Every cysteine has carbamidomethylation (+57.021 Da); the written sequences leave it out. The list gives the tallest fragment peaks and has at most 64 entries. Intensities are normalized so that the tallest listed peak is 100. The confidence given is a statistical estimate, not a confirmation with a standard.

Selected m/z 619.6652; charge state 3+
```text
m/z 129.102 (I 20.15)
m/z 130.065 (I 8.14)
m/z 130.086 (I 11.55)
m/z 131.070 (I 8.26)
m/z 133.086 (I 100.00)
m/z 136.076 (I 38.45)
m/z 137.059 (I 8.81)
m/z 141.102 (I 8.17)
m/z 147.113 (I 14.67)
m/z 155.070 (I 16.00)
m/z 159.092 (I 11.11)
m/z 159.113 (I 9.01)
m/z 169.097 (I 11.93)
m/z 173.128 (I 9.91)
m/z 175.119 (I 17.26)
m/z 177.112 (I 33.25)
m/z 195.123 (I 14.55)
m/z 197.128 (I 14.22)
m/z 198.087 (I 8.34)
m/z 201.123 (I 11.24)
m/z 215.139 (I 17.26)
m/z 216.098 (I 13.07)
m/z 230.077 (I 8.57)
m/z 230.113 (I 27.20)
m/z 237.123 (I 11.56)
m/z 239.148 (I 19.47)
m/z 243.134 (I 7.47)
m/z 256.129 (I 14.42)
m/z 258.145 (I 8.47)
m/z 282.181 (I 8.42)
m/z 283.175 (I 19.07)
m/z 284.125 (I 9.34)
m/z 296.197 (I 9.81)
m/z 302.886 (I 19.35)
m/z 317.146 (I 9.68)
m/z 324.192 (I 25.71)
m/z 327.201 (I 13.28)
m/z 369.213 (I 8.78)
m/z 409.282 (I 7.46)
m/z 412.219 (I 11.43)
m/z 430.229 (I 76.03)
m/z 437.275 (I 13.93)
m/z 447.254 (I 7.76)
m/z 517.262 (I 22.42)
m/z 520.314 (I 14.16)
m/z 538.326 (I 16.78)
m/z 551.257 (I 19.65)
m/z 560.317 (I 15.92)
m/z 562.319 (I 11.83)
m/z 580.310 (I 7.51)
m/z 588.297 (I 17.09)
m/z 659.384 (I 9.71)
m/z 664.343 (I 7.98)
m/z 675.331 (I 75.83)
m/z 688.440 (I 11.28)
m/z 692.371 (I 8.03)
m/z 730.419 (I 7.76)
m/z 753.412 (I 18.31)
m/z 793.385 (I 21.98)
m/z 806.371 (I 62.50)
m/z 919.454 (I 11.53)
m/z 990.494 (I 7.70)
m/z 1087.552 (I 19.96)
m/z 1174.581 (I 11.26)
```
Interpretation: QIVLTQSPAIMSASPGEK
Est. probability: 70%
Also possible: QIVLTQSPALMSASPGEK (25%)
Leucine and isoleucine cannot be told apart here.
Observed mass: 1855.974 Da
Annotated peaks for the leading candidate:
| m/z | ion |
|---|---|
| 147.113 | y1 |
| 430.229 | y4 |
| 517.262 | y5 |
| 588.297 | y6 |
| 675.331 | y7 |
| 806.371 | y8 |
| 919.454 | y9 |
| 990.494 | y10 |
| 1087.552 | y11 |
| 1174.581 | y12 |
| 129.102 | y1-H2O |
| 130.086 | y1-NH3 |
| 258.145 | y2-H2O |
| 412.219 | y4-H2O |
| 324.192 | b3-NH3 |
| 437.275 | b4-NH3 |
| 538.326 | b5-NH3 |
| 753.412 | b7-NH3 |
| 256.129 | int SPA |
| 282.181 | int PAI |
| 284.125 | int PGE |
| 317.146 | int TQS |
| 369.213 | int SPAI |

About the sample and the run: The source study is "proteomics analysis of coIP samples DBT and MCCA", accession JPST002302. Sampled organism(s): Mus musculus. Recorded for this sample: genotype: wild type; treatment: IgG control pull-down. The digestion used trypsin. MS2 spectra: HCD, acquired on Q Exactive.